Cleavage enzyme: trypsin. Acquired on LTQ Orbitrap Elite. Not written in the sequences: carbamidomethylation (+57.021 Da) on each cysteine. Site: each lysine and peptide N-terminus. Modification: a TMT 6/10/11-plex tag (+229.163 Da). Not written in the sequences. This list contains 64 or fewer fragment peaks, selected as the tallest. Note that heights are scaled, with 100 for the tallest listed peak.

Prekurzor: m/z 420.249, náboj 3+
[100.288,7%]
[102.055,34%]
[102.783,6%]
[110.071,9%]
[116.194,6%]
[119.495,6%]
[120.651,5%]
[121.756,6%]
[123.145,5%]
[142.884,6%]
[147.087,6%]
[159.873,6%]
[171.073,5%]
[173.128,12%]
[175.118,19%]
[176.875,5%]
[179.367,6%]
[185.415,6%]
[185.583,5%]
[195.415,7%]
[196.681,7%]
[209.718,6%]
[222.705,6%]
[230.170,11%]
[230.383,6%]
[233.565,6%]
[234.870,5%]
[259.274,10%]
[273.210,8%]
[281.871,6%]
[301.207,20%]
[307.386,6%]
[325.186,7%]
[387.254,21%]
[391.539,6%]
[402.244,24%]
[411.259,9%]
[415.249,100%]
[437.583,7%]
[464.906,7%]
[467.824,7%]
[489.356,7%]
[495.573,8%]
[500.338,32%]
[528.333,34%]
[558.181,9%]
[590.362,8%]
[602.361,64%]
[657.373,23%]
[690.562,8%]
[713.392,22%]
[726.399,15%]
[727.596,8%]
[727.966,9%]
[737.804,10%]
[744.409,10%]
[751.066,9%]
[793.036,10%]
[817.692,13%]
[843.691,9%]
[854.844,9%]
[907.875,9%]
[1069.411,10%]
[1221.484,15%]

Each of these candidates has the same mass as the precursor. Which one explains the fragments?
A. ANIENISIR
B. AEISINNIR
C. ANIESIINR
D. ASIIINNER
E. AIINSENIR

Select C (ANIESIINR). Counting the matched b and y ions gives 6 for A, 4 for B, 8 for C, 2 for D and 3 for E.

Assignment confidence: 0.99
Fragment assignments:
ion	m/z
b2+	415.249
y5+	602.361
b3+	528.333
immonium E	102.055
a3+	500.338
y3+	402.244
b4+	657.373
y6-H2O+	713.392
a2+	387.254
b1+	301.207
y1+	175.118
b5-H2O+	726.399
whole tag	230.170
b5+	744.409
a1+	273.210